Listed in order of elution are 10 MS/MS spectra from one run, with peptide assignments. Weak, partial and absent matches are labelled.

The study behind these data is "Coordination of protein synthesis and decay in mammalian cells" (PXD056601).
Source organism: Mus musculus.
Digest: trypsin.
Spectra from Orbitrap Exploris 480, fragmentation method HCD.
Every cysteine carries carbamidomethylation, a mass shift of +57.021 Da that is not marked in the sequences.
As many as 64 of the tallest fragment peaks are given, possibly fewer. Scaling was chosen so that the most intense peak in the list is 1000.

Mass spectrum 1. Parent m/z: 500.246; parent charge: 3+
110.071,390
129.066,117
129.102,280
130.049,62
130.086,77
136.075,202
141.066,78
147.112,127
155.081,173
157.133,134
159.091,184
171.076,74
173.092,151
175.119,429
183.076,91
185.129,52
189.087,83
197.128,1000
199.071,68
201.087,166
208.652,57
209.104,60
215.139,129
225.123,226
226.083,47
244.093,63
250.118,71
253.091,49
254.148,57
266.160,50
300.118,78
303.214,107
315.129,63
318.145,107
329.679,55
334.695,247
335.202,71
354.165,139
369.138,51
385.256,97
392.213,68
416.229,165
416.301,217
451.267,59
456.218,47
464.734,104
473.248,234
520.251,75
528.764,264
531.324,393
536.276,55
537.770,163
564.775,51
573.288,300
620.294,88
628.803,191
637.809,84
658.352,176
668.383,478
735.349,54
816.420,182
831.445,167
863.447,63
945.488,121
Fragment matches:
| m/z | ion |
|---|---|
| 175.119 | y1 |
| 303.214 | y2 |
| 416.301 | y3 |
| 208.652 | y3²⁺ |
| 531.324 | y4 |
| 668.383 | y5 |
| 334.695 | y5²⁺ |
| 831.445 | y6 |
| 416.229 | y6²⁺ |
| 945.488 | y7 |
| 473.248 | y7²⁺ |
| 537.770 | y8²⁺ |
| 573.288 | y9²⁺ |
| 628.803 | y10²⁺ |
| 354.165 | b3 |
| 464.734 | y7-NH3²⁺ |
| 528.764 | y8-H2O²⁺ |
| 564.775 | y9-NH3²⁺ |
| 620.294 | y10-NH3²⁺ |
| 225.123 | b2-H2O |
| 215.139 | a2 |
| 155.081 | internal E(-h2o)A-CO |
| 173.092 | internal AE-CO |
| 183.076 | internal E(-h2o)A |
| 201.087 | internal AE |
| 226.083 | internal EN-H2O |
| 244.093 | internal EN |
| 253.091 | internal HD |
| 315.129 | internal AEN |
| 110.071 | imm. H |
| 136.075 | imm. Y |
Rank 1: ELE(-h2o)AENYHDIKR
P(correct): 65%
Alternative assignments: E(-h2o)LEAENYHDIKR (confidence 20%); other (confidence 15%)
Localization is not certain.

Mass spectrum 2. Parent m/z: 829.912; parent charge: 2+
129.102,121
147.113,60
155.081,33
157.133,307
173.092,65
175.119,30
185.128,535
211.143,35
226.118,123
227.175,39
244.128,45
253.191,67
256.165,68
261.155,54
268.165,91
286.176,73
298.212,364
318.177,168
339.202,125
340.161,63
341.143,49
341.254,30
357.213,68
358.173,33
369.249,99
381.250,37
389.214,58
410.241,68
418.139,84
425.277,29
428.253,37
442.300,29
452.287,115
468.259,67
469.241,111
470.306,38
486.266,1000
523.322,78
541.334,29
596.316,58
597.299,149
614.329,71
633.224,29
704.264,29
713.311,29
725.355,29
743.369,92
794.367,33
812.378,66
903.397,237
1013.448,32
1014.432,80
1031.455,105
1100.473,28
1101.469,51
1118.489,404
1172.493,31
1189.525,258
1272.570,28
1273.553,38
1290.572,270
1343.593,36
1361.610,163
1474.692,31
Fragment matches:
| m/z | ion |
|---|---|
| 147.113 | y1 |
| 261.155 | y2 |
| 318.177 | y3 |
| 389.214 | y4 |
| 486.266 | y5 |
| 614.329 | y6 |
| 743.369 | y7 |
| 903.397 | y8 |
| 1031.455 | y9 |
| 1118.489 | y10 |
| 1189.525 | y11 |
| 1290.572 | y12 |
| 1361.610 | y13 |
| 1474.692 | y14 |
| 185.128 | b2 |
| 298.212 | b3 |
| 369.249 | b4 |
| 541.334 | b6 |
| 129.102 | y1-H2O |
| 244.128 | y2-NH3 |
| 469.241 | y5-NH3 |
| 597.299 | y6-NH3 |
| 1014.432 | y9-NH3 |
| 1100.473 | y10-H2O |
| 1101.469 | y10-NH3 |
| 1172.493 | y11-NH3 |
| 1272.570 | y12-H2O |
| 1273.553 | y12-NH3 |
| 1343.593 | y13-H2O |
| 452.287 | b5-H2O |
| 523.322 | b6-H2O |
| 157.133 | a2 |
| 341.254 | a4 |
| 155.081 | internal AT-H2O |
| 173.092 | internal AT |
| 226.118 | internal QP |
| 227.175 | internal LL |
| 268.165 | internal LAT-H2O |
| 286.176 | internal LAT |
| 340.161 | internal PAGN |
| 357.213 | internal LATA |
| 418.139 | internal QCQ(deam) |
Rank 1: ALLATASQCQ(deam)QPAGNK
P(correct): 99%
Modifications: deamidation on Q10 | Chemical formula: C68H115N21O25S | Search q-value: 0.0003

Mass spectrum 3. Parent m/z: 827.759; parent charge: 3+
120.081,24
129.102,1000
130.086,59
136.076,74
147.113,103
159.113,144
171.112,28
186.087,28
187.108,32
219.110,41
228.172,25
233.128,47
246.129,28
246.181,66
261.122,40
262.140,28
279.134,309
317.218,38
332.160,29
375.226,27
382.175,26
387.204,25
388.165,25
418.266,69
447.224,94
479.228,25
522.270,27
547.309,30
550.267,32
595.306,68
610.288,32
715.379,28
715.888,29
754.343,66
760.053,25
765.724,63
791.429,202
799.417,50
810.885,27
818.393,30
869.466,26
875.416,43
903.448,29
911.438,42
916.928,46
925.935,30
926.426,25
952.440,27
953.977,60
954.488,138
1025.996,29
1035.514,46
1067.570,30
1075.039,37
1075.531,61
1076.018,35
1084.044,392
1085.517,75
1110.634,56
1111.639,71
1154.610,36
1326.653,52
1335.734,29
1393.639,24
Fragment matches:
| m/z | ion |
|---|---|
| 147.113 | y1 |
| 246.181 | y2 |
| 317.218 | y3 |
| 159.113 | y3²⁺ |
| 418.266 | y4 |
| 547.309 | y5 |
| 715.379 | y13²⁺ |
| 903.448 | y16²⁺ |
| 953.977 | y17²⁺ |
| 1035.514 | y18²⁺ |
| 1084.044 | y19²⁺ |
| 765.724 | y20³⁺ |
| 187.108 | b2 |
| 911.438 | b16²⁺ |
| 129.102 | y1-H2O |
| 130.086 | y1-NH3 |
| 228.172 | y2-H2O |
| 1075.039 | y19-H2O²⁺ |
| 1075.531 | y19-NH3²⁺ |
| 120.081 | imm. F |
| 136.076 | imm. Y |
Rank 1: SVKPYTNFDAERDALNIETAVK
P(correct): 99%
Modifications: none | Chemical formula: C109H173N29O37 | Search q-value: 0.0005

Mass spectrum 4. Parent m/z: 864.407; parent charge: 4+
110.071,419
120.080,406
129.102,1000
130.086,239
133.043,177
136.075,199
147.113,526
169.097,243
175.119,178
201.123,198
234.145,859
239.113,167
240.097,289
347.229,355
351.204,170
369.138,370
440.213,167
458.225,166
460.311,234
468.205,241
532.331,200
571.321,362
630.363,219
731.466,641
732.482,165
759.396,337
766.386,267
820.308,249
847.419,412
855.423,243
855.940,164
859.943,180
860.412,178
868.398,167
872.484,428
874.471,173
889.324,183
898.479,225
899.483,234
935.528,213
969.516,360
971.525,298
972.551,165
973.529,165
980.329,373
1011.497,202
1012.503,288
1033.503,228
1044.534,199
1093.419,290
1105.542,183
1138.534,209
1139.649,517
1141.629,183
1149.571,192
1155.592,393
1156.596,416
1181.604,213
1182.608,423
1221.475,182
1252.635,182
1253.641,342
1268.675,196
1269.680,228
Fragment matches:
| m/z | ion |
|---|---|
| 147.113 | y1 |
| 234.145 | y2 |
| 347.229 | y3 |
| 460.311 | y4 |
| 731.466 | y7 |
| 935.528 | y9 |
| 129.102 | y1-H2O |
| 130.086 | y1-NH3 |
| 110.071 | imm. H |
| 120.080 | imm. F |
| 133.043 | imm. C(cam) |
Rank 1: KESESCDCLQGFQ(-nh3)LTHSLGGGTGSGM(ox)GTLLISK
P(correct): 15%
Alternative assignments: KESESCDCLQ(-nh3)GFQLTHSLGGGTGSGM(ox)GTLLISK (confidence 15%); other (confidence 70%)
Localization is not certain.

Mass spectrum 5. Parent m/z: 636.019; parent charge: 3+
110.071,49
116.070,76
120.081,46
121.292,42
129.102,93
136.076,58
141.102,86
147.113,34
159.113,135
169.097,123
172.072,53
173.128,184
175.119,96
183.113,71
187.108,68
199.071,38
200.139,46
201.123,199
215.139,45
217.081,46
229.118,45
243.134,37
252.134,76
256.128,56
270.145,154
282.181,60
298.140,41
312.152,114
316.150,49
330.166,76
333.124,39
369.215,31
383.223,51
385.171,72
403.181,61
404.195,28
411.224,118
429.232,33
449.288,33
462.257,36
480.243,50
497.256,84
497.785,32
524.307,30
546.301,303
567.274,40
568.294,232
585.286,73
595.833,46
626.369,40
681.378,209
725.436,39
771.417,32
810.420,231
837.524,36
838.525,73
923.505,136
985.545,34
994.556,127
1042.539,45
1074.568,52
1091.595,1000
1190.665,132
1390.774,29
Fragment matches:
| m/z | ion |
|---|---|
| 175.119 | y1 |
| 497.256 | y4 |
| 568.294 | y5 |
| 681.378 | y6 |
| 810.420 | y7 |
| 923.505 | y8 |
| 462.257 | y8²⁺ |
| 1091.595 | y10 |
| 546.301 | y10²⁺ |
| 1190.665 | y11 |
| 595.833 | y11²⁺ |
| 1390.774 | y13 |
| 201.123 | b2 |
| 1074.568 | y10-NH3 |
| 183.113 | b2-H2O |
| 270.145 | b3-H2O |
| 369.215 | b4-H2O |
| 585.286 | b6-H2O |
| 173.128 | a2 |
| 141.102 | internal PA-CO |
| 159.113 | internal SV-CO |
| 169.097 | internal PA |
| 187.108 | internal SV |
| 199.071 | internal Q(deam)S-H2O |
| 215.139 | internal LE-CO |
| 217.081 | internal Q(deam)S |
| 229.118 | internal VQ(deam) |
| 243.134 | internal LE |
| 282.181 | internal PAL |
| 298.140 | internal SVQ(deam)-H2O |
| 316.150 | internal SVQ(deam) |
| 330.166 | internal Q(deam)SI |
| 403.181 | internal SSVQ(deam) |
| 411.224 | internal PALE |
| 429.232 | internal VQ(deam)SI |
| 524.307 | internal PALEI |
| 110.071 | imm. H |
Rank 1: ISSVQ(deam)SIVPALEIANAHR
P(correct): 70%
Alternative assignments: ISSVQSIVPALEIANAHR as its M+1 isotope (confidence 25%)
A deamidated peptide is hard to tell from a heavier isotope of the unmodified one.

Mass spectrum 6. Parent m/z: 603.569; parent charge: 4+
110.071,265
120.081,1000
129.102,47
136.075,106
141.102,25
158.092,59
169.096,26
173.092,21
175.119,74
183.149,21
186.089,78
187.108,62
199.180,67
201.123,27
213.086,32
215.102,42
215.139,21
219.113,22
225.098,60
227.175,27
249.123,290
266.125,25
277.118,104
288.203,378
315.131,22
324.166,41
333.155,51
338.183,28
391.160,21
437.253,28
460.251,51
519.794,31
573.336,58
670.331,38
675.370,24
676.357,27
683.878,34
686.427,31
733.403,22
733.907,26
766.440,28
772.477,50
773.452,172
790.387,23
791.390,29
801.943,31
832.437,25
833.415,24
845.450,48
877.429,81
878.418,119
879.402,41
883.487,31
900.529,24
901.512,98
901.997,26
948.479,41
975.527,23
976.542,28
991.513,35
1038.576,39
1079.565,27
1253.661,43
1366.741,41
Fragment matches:
| m/z | ion |
|---|---|
| 175.119 | y1 |
| 288.203 | y2 |
| 460.251 | y4 |
| 573.336 | y5 |
| 686.427 | y6 |
| 773.452 | y7 |
| 901.512 | y8 |
| 1038.576 | y9 |
| 519.794 | y9²⁺ |
| 1253.661 | y11 |
| 1366.741 | y12 |
| 683.878 | y12²⁺ |
| 733.403 | y13²⁺ |
| 801.943 | y14²⁺ |
| 845.450 | y15²⁺ |
| 901.997 | y16²⁺ |
| 975.527 | y17²⁺ |
| 277.118 | b2 |
| 391.160 | b3 |
| 158.092 | y1-NH3 |
| 675.370 | y12-NH3²⁺ |
| 249.123 | a2 |
| 186.089 | internal NA |
| 199.180 | internal LL-CO |
| 201.123 | internal LS |
| 219.113 | internal AF |
| 225.098 | internal SH |
| 227.175 | internal LL |
| 266.125 | internal QH |
| 315.131 | internal ENA |
| 324.166 | internal SHV |
| 333.155 | internal NAF |
| 338.183 | internal LSH |
| 437.253 | internal LSHV |
| 110.071 | imm. H |
| 120.081 | imm. F |
| 733.907 | y13²⁺+i |
Rank 1: FENAFLSHVISQHQSLLGN(deam)IR
P(correct): 99%
Modifications: deamidation on N19 | Chemical formula: C108H167N31O32 | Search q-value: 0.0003

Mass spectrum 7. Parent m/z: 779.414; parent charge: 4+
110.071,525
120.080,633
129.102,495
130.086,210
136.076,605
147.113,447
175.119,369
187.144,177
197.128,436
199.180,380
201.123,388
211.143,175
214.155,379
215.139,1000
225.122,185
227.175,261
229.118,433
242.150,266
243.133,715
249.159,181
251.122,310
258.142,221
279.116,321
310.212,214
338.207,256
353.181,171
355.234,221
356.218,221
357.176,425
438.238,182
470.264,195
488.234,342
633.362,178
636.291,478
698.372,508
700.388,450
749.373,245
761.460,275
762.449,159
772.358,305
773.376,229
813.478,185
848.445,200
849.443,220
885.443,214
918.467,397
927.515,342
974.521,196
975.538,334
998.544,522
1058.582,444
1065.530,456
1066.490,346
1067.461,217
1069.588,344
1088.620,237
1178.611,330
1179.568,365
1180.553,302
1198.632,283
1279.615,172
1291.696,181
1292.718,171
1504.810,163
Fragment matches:
| m/z | ion |
|---|---|
| 147.113 | y1 |
| 438.238 | y3 |
| 918.467 | y7 |
| 1065.530 | y8 |
| 1178.611 | y9 |
| 1291.696 | y10 |
| 1504.810 | y13 |
| 243.133 | b2 |
| 356.218 | b3 |
| 749.373 | b13²⁺ |
| 129.102 | y1-H2O |
| 130.086 | y1-NH3 |
| 258.142 | y2-NH3 |
| 225.122 | b2-H2O |
| 338.207 | b3-H2O |
| 215.139 | a2 |
| 110.071 | imm. H |
| 120.080 | imm. F |
| 136.076 | imm. Y |
Rank 1: Q(deam)LLLTADDRVNPCIGGVILFHETLYQK
P(correct): 70%
Alternative assignments: QLLLTADDRVN(deam)PCIGGVILFHETLYQK (confidence 10%); QLLLTADDRVNPCIGGVILFHETLYQK as its M+1 isotope (confidence 10%)

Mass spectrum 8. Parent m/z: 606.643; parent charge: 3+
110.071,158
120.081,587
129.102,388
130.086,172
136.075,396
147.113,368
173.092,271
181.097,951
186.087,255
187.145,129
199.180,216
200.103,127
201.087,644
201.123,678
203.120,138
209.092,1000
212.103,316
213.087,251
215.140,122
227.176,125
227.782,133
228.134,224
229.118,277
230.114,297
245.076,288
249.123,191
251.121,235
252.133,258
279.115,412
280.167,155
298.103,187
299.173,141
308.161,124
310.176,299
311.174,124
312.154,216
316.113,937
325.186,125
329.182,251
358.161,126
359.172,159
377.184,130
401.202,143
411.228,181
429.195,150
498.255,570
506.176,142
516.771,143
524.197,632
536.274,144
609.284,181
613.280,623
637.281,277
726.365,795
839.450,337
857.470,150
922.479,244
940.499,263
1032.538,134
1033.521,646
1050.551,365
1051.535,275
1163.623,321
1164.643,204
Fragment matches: -
Rank 1: no peptide assigned

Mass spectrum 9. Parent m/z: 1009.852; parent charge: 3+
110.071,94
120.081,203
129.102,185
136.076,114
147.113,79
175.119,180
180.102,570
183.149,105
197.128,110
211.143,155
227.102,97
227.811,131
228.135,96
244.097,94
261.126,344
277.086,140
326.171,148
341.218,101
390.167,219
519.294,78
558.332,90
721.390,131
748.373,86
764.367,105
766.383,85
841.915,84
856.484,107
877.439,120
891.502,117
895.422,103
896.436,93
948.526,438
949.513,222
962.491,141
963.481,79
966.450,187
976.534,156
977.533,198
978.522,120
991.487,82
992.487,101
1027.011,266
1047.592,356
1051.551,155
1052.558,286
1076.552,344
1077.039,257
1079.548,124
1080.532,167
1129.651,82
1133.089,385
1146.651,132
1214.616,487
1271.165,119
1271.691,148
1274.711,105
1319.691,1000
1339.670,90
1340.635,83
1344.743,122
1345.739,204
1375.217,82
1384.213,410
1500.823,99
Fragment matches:
| m/z | ion |
|---|---|
| 175.119 | y1 |
| 558.332 | y5 |
| 721.390 | y6 |
| 891.502 | y8 |
| 948.526 | y9 |
| 1047.592 | y10 |
| 1146.651 | y11 |
| 1274.711 | y12 |
| 841.915 | y15²⁺ |
| 962.491 | y17²⁺ |
| 1027.011 | y18²⁺ |
| 1076.552 | y19²⁺ |
| 1133.089 | y20²⁺ |
| 1214.616 | y21²⁺ |
| 1271.165 | y22²⁺ |
| 1319.691 | y23²⁺ |
| 1384.213 | y24²⁺ |
| 261.126 | b2 |
| 390.167 | b3 |
| 1129.651 | y11-NH3 |
| 1375.217 | y24-H2O²⁺ |
| 197.128 | b2-CH4SO |
| 326.171 | b3-CH4SO |
| 183.149 | internal PI-CO |
| 211.143 | internal PI |
| 227.102 | internal EP |
| 228.135 | internal QV |
| 277.086 | internal M(ox)E |
| 136.076 | imm. Y |
Rank 1: LM(ox)EPIYLVEIQCPEQVVGGIYGVLNR plus a sodium ion in place of a proton (+21.982 Da), site not determined
P(correct): 90%

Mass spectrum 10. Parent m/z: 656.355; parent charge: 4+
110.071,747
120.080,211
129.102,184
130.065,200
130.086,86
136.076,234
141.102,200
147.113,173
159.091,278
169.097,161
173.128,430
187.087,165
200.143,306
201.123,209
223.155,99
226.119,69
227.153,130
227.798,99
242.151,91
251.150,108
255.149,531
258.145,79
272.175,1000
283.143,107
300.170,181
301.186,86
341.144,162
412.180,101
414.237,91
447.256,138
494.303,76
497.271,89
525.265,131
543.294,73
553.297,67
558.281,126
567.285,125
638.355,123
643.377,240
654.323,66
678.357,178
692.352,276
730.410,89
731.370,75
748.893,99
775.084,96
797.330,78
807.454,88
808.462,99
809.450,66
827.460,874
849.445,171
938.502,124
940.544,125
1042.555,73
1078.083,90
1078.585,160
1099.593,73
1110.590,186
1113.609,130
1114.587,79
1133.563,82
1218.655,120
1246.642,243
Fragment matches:
| m/z | ion |
|---|---|
| 147.113 | y1 |
| 447.256 | y4 |
| 643.377 | y6 |
| 730.410 | y7 |
| 827.460 | y8 |
| 414.237 | y8²⁺ |
| 940.544 | y9 |
| 1078.083 | y20²⁺ |
| 1113.609 | y21²⁺ |
| 775.084 | y22³⁺ |
| 1218.655 | y23²⁺ |
| 300.170 | b2 |
| 129.102 | y1-H2O |
| 130.086 | y1-NH3 |
| 258.145 | y2-NH3 |
| 809.450 | y8-H2O |
| 938.502 | b17-NH3²⁺ |
| 272.175 | a2 |
| 141.102 | internal PA-CO |
| 169.097 | internal PA |
| 173.128 | internal VT-CO |
| 201.123 | internal VT |
| 223.155 | internal IH-CO |
| 226.119 | internal PAG |
| 242.151 | internal LQ |
| 251.150 | internal IH |
| 497.271 | internal PVTAQ |
| 553.297 | internal PSPVTA |
| 110.071 | imm. H |
| 159.091 | imm. W |
| 1078.585 | y20²⁺+i |
Rank 1: WLPAGDALLQMITIHLPSPVTAQK + a sodium ion in place of a proton (+21.982 Da) (site open)
P(correct): 40%
Alternative assignments: other (confidence 60%)